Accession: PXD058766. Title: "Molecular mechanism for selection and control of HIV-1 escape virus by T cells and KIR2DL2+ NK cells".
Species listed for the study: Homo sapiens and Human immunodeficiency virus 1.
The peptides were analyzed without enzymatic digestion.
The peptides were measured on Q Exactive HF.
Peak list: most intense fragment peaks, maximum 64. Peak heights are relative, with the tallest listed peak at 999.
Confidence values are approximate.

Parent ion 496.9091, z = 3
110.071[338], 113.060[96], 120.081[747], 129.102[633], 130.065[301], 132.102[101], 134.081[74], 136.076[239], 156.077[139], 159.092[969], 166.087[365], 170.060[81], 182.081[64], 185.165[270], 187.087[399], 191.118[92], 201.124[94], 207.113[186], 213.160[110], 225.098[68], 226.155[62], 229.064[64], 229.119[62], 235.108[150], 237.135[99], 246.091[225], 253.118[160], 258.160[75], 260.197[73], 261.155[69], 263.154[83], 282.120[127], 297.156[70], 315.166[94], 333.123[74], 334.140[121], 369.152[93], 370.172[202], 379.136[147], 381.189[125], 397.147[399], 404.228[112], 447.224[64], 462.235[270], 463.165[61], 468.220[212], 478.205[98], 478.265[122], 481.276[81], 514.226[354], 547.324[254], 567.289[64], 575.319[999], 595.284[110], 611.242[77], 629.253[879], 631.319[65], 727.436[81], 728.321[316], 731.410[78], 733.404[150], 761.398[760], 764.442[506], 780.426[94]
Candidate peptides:
* KGEFIWVDGSHVD	firm, 99%
Modified residues: none | Error: +0.7 ppm | Intensity explained: 54% | Backbone bonds with an ion: 7 of 12 | From protein: Low affinity immunoglobulin epsilon Fc receptor (FCER2, P06734) | Order not shown by the fragments: K1-E3, G9-S10, H11-D13
Annotated peaks: immonium H (110.071) | immonium F (120.081) | immonium W (159.092) | internal SH (225.098) | internal HV (237.135) | internal GSH (282.120) | b(3)-H2O (297.156) | b(3) (315.166) | internal GEF (334.140) | y(3) (370.172) | internal GSHV (381.189) | internal DGSH (397.147) | internal GEFI (447.224) | b(4) (462.235) | y(5) (514.226) | a(5) (547.324) | b(5) (575.319) | y(6)-H2O (611.242) | y(6) (629.253) | y(7) (728.321) | a(6) (733.404) | b(6) (761.398)